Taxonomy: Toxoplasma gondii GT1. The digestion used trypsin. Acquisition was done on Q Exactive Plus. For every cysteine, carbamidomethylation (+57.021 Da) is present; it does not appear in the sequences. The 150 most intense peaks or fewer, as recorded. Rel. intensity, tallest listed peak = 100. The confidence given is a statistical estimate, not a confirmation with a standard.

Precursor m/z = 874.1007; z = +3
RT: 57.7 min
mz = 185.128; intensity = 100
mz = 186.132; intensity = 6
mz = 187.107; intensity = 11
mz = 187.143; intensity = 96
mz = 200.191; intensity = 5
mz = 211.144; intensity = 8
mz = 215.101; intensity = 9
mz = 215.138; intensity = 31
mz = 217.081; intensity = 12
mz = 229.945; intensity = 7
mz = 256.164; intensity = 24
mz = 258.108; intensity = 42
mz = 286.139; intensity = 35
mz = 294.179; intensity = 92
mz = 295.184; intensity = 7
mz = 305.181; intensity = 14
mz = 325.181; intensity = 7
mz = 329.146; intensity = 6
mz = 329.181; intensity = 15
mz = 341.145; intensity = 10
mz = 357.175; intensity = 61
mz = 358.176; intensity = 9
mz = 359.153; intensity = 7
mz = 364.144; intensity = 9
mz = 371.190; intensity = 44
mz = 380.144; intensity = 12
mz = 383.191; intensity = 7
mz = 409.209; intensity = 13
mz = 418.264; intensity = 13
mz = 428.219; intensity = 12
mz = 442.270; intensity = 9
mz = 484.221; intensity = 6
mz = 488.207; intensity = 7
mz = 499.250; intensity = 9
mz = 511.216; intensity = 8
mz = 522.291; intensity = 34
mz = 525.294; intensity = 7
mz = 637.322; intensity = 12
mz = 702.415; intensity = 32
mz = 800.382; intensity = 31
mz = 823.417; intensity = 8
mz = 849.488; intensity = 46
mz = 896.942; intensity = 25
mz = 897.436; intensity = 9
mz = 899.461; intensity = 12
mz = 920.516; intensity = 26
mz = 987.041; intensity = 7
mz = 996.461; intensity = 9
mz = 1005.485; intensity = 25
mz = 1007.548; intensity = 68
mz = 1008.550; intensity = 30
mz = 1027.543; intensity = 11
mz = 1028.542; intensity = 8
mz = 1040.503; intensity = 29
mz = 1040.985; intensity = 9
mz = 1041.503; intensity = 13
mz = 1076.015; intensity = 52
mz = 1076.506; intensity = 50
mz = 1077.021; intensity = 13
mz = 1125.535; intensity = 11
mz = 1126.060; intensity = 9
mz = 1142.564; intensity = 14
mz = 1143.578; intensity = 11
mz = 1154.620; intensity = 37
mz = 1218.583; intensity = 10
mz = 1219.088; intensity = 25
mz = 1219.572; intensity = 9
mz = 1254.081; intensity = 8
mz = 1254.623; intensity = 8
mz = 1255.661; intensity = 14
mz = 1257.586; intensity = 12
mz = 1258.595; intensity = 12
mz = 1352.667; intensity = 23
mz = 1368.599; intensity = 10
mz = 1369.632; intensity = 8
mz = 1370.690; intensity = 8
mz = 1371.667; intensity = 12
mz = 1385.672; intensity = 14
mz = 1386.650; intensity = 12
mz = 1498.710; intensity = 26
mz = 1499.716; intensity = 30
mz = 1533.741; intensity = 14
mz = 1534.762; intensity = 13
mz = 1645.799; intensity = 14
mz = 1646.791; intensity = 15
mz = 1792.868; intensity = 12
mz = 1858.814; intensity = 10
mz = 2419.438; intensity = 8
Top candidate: IAADVAASEFFLQDDKVYDLDFK
Confidence in the match: confident
Modified residues: none; Calculated mass: 2619.2744 Da; Intensity explained: 53%; Protein: Enolase 2 (ENO2, Q9BPL7); Location: 249-271; Precursor neutral mass: 2619.280 Da; Residues whose order the peaks leave open: A7-E9, F22-K23
Peaks accounted for: y2 at 294.179, y3 at 409.209, y4 at 522.291, y5 at 637.322, y6 at 800.382, y7 at 899.461, y8 at 1027.543, y9 at 1142.564, y10 at 1257.586, y11 at 1385.672, y12 at 1498.710, y13 at 1645.799, y13(2+) at 823.417, y14 at 1792.868, y14(2+) at 896.942, y17(2+) at 1040.503, y18(2+) at 1076.015, y19(2+) at 1125.535, y21(2+) at 1218.583, y22(2+) at 1254.081, b2 at 185.128, b3 at 256.164, b4 at 371.190, y16-NH3(2+) at 996.461, b19-H2O(2+) at 1040.985, AAD internal at 258.108, ADV internal at 286.139, VAAS internal at 329.181, LQD internal at 357.175, DDK internal at 359.153, SEFF internal at 511.216, b2+i at 186.132, y2+i at 295.184, LQD internal+i at 358.176, y14(2+)+i at 897.436, y8+i at 1028.542, y9+i at 1143.578, y21(2+)+i at 1219.088, y10+i at 1258.595, y12+i at 1499.716, y13+i at 1646.791